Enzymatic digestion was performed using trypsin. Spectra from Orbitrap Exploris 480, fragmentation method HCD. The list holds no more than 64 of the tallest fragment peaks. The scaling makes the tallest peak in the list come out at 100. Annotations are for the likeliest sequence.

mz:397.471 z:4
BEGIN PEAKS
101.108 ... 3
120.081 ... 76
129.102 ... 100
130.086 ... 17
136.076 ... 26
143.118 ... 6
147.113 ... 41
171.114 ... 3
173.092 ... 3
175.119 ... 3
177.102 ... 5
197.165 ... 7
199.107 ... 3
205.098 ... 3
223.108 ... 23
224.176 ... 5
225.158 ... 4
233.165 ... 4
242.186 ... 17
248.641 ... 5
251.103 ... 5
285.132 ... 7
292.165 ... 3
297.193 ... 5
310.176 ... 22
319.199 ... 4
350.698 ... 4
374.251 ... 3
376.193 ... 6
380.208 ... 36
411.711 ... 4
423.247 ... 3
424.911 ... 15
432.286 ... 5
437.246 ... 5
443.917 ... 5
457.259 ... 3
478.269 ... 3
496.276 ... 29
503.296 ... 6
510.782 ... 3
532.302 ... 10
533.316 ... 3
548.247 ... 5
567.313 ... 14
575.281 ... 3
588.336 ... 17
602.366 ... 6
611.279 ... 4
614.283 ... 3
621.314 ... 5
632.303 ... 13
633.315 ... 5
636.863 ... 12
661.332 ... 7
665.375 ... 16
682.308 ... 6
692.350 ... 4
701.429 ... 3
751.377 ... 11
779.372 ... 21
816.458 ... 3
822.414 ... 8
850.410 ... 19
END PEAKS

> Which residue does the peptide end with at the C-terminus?
Lysine, i.e. K.

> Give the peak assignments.
y1-H2O: 129.102
Imm-F: 120.081
y1: 147.113
y4: 496.276
Imm-Y: 136.076
y2: 310.176
y1-NH3: 130.086
b2: 242.186
y5: 567.313
internal PAKYDG: 632.303
b8++: 437.246
b2-H2O: 224.176
y4++: 248.641
internal PAK: 297.193
b2-NH3: 225.158
b9++: 510.782
internal PAKYD: 575.281
y4-H2O: 478.269
y2-H2O: 292.165
a1: 101.108
y3++: 199.107
b6: 701.429
b7: 816.458

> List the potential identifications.
#1 KLPAKYDGFAVSYK (secure)

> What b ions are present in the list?
b2, b6, b7, b8 and b9.

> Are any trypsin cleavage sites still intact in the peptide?
Missed after K1 and K5; count 2.

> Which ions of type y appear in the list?
y1, y2, y3, y4 and y5.